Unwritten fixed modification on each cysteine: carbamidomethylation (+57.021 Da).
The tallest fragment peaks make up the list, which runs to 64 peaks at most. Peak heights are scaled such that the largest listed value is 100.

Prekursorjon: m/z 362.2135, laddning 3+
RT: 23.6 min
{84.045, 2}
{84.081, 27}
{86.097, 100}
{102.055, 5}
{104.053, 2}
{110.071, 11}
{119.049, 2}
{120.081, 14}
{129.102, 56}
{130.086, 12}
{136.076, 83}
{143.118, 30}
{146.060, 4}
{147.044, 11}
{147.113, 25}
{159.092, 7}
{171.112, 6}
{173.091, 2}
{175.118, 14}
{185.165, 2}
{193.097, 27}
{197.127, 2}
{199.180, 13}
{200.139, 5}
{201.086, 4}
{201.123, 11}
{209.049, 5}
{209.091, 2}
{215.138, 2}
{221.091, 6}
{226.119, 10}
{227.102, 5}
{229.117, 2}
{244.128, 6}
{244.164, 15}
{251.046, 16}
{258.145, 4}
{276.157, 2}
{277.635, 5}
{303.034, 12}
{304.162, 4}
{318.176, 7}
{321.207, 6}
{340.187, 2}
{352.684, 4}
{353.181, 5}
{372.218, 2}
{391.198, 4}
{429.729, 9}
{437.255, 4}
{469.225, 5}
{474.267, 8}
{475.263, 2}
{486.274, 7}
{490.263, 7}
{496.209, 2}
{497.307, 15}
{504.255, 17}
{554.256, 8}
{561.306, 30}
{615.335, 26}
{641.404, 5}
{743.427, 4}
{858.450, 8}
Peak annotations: y(1) +K = 147.113; y(2) +E = 276.157; y(5) +PEI = 615.335; y(6) +K = 743.427; y(6) 2+ = 372.218; y(7) +D = 858.450; y(7) 2+ = 429.729; y(8) 2+ +I = 486.274; y(1)-H2O = 129.102; y(1)-NH3 = 130.086; y(2)-H2O = 258.145; b(6)-NH3 2+ = 340.187; a(2) = 199.180; int. PEIE = 469.225; Imm-E-H2O = 84.045; Imm-K-NH3 = 84.081; Imm-L/I = 86.097; Imm-E = 102.055
Peptide call: IIDKPEIEK (prob. 0.99)
Modifications: none; Molecular formula: C49H85N11O16; Share of listed intensity explained: 40%; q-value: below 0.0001; Protein match: Uncharacterized protein (A0A7M7QE80); Location: 560-568; Taxon: Nasonia vitripennis; Neutral mass: 1083.619 Da

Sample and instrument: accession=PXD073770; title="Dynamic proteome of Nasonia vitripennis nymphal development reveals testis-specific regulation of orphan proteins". Sampled organism(s): Nasonia vitripennis. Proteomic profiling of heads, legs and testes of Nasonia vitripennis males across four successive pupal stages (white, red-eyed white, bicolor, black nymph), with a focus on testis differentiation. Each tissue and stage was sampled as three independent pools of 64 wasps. Cleavage enzyme: trypsin. Instrument | Q Exactive HF.